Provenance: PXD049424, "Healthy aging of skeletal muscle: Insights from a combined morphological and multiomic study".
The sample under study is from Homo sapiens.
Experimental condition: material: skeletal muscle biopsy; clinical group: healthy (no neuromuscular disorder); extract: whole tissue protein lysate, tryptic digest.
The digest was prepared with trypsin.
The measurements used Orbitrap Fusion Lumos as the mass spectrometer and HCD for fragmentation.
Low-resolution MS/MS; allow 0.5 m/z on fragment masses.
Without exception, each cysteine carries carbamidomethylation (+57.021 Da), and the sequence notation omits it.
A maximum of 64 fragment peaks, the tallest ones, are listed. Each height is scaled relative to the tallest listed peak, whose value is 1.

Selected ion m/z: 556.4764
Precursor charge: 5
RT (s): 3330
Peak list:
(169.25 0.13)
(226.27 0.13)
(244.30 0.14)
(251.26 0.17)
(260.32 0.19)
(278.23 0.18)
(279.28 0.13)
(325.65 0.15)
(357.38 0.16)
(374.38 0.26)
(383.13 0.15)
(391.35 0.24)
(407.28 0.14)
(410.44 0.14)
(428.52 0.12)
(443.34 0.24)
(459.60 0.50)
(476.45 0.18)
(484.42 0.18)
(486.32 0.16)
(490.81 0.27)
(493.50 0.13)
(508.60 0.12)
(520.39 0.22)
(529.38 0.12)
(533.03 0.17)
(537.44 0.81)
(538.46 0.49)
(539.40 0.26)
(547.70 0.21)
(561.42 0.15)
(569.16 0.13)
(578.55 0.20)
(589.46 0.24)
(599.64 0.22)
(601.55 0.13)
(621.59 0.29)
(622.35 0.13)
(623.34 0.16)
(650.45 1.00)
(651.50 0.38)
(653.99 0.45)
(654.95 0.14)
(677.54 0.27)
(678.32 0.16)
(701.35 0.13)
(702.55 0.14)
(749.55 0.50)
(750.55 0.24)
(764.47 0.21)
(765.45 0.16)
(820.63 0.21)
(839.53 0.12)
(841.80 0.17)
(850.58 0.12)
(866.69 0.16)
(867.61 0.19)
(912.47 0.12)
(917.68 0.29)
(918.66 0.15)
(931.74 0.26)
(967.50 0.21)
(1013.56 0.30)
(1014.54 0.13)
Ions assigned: 260.32 y2 +LK, 374.38 y3 +N, 537.44 y4 +Y, 650.45 y5 +L, 749.55 y6 +V, 820.63 y7 +A, 917.68 y8 +P, 459.60 y8²⁺, 841.80 y14²⁺, 407.28 b3 +YDK, 520.39 b4 +I, 764.47 b6 +ED, 931.74 b15²⁺, 653.99 b16³⁺ +P, 251.26 a2, 651.50 y5 M+1, 750.55 y6 M+1, 918.66 y8 M+1
Call: YDKIEDMAMM(ox)THLHEPAVLYNLK
Confidence: 0.45
Alternatives: YDKIEDMAM(ox)MTHLHEPAVLYNLK - 0.25; YDKIEDM(ox)AMMTHLHEPAVLYNLK - 0.15
Localization is not certain.
Observed mass: 2777.346 Da